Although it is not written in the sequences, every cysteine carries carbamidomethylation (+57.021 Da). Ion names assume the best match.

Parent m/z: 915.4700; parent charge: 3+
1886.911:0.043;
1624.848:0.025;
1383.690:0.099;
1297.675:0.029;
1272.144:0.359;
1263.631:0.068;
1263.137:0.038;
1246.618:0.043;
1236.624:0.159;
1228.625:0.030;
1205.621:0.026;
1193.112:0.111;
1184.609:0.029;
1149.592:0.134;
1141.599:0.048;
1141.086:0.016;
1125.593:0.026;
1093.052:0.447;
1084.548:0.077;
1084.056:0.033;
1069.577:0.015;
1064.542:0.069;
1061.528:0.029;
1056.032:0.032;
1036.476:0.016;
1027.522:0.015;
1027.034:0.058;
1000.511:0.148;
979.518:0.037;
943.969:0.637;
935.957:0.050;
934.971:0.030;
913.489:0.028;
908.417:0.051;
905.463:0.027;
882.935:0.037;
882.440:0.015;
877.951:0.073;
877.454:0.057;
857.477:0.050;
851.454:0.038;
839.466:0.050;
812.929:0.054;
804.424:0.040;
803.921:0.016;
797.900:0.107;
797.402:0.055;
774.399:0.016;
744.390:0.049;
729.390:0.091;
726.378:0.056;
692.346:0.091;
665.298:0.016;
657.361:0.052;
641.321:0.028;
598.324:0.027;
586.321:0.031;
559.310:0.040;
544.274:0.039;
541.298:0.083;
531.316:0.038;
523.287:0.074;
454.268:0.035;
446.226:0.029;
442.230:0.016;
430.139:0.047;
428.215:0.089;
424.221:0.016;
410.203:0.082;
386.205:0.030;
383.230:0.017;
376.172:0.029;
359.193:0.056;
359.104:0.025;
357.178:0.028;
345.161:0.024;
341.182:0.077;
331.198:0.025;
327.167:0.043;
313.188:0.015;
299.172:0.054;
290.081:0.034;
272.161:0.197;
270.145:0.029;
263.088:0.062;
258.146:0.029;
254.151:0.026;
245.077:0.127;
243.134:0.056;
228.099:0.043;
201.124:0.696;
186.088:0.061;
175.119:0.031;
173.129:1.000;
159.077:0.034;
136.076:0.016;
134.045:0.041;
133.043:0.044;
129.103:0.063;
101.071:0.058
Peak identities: y1 134.045, y2 263.088, y3 376.172, y6 665.298, y8 908.417, y9 1036.476, y11 1246.618, y16++ 943.969, y17++ 1000.511, y18++ 1064.542, y19++ 1093.052, y20++ 1149.592, y21++ 1193.112, y22++ 1236.624, y23++ 1272.144, b2 201.124, b3 272.161, b4 359.193, b5 446.226, b6 559.310, b8 744.390, b9 857.477, b22++ 1184.609, y2-H2O 245.077, y16-H2O++ 934.971, y18-NH3++ 1056.032, y19-H2O++ 1084.056, y19-NH3++ 1084.548, y20-NH3++ 1141.086, y23-H2O++ 1263.137, y23-NH3++ 1263.631, b3-H2O 254.151, b4-H2O 341.182, b5-H2O 428.215, b6-H2O 541.298, b7-H2O 598.324, b8-H2O 726.378, b9-H2O 839.466, b21-NH3++ 1125.593, a2 173.129, a4 331.198, a6 531.316, internal AS 159.077, internal GQ 186.088, internal LE 243.134, internal VAS 258.146, internal LGQ 299.172, internal SLGQ 386.205, internal PMQRQ 641.321, imm Q 101.071
Best match: TVASSLGQIPMQRQPIQKDSTTLED at M+1
Chance of being right: 90%
Mods: none
Elemental formula: C115H195N33O42S
Calculated mass: 2742.3858 Da
Intensity explained: 74%
Cleavages seen: 15 of 24
Protein match: Zinc finger protein 346 (ZNF346, Q9UL40)
Organism: Homo sapiens

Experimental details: The sample analysed here came from Homo sapiens. Sample details: strain: K562; material: cytoplasmic fraction; extract: total protein; method: nanoLC-MS/MS Q Exactive Plus, data-dependent. Fragmented by HCD.